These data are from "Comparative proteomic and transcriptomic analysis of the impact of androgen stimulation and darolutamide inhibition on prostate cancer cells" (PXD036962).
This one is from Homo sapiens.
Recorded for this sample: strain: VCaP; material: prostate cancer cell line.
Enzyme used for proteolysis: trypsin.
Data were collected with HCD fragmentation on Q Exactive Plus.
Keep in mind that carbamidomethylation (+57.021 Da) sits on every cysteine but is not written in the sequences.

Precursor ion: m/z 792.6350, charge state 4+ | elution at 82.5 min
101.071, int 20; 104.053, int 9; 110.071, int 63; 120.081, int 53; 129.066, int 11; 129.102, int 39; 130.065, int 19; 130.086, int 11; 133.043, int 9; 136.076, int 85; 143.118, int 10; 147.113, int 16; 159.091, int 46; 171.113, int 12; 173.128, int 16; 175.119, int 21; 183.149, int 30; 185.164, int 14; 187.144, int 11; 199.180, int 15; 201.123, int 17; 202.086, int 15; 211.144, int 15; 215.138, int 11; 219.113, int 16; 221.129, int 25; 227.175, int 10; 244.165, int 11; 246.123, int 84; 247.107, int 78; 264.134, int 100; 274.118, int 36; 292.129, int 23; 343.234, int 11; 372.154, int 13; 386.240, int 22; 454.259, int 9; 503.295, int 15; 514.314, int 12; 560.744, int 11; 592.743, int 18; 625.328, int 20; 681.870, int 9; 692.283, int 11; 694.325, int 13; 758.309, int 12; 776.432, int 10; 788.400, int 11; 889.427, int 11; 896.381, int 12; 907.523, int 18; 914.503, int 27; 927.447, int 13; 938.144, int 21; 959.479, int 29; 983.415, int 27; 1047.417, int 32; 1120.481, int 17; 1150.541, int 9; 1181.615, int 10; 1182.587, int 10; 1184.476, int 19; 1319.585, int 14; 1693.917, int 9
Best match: QYPLFRPPAQWSSLLGAAHSSDYSM[Oxidation]WR
Posterior probability: 0.60
Peak annotations:
175.119,y1
1047.417,y8
1184.476,y9
592.743,y9^2
692.283,y12^2
889.427,y23^3
959.479,y25^3
292.129,b2
983.415,y8-CH4SO
1120.481,y9-CH4SO
560.744,y9-CH4SO^2
274.118,b2-H2O
372.154,b3-NH3
788.400,b6-NH3
1181.615,b10-NH3
101.071,a1
264.134,a2
129.066,internal-GA
143.118,internal-LG-CO
171.113,internal-LG
173.128,internal-SL-CO
183.149,internal-PL-CO
199.180,internal-LL-CO
201.123,internal-SL
211.144,internal-PL
227.175,internal-LL
514.314,internal-PLFR
104.053,immonium M
110.071,immonium H
120.081,immonium F
136.076,immonium Y
159.091,immonium W